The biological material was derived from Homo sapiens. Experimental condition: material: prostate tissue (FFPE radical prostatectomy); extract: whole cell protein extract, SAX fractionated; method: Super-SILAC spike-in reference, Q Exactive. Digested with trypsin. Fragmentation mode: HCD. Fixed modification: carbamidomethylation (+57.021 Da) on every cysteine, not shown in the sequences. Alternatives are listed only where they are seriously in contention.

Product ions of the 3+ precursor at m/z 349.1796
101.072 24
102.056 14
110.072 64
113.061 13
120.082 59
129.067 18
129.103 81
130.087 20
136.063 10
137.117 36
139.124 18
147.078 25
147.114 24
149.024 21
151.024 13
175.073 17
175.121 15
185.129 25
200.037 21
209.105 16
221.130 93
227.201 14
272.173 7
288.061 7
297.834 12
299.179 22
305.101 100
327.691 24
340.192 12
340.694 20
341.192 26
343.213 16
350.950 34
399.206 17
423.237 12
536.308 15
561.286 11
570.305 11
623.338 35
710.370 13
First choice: TFSSSSSSKK
Assignment confidence: 99%
Modifications: none | Molecular formula: C43H72N12O18 | Theoretical neutral mass: 1044.5088 Da | Cleavages seen: 5 of 9 | Observed mass: 1044.517 Da | Order taken from the database: T1-F2, S6-K9
Annotation:
m/z 120.082: Imm-F
m/z 129.103: y1-H2O
m/z 130.087: y1-NH3
m/z 147.114: y1
m/z 221.130: a2
m/z 399.206: y8(2+)
m/z 536.308: y5
m/z 623.338: y6
m/z 710.370: y7